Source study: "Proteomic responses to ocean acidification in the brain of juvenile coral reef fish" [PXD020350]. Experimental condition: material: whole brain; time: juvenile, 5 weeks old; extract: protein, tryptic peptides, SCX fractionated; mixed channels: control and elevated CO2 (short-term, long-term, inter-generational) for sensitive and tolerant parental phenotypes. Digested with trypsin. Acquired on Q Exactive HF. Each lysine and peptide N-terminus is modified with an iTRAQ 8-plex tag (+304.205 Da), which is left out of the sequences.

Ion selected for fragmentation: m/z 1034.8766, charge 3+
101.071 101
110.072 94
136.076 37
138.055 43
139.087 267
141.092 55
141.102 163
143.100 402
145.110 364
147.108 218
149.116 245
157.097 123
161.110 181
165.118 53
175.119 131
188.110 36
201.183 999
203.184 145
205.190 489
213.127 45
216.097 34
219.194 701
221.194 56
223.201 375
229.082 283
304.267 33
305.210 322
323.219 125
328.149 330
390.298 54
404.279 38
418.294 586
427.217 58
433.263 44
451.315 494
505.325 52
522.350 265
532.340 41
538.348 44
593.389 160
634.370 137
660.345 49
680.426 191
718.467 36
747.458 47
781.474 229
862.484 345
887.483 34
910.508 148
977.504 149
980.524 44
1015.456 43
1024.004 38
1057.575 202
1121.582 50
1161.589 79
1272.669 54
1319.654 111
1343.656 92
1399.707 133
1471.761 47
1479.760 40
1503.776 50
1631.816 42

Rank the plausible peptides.
LSELDDRADALQAGASQFETSAAK (0.99)

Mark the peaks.
451.315 y1; 522.350 y2; 593.389 y3; 680.426 y4; 781.474 y5; 910.508 y6; 1057.575 y7; 1272.669 y9; 1471.761 y12; 418.294 b1; 505.325 b2; 634.370 b3; 747.458 b4; 862.484 b5; 977.504 b6; 1319.654 b9; 660.345 b9++; 1503.776 b11; 1631.816 b12; 1161.589 b19++; 390.298 a1; 216.097 internal-GAS; 101.071 Q immonium; 305.210 intact tag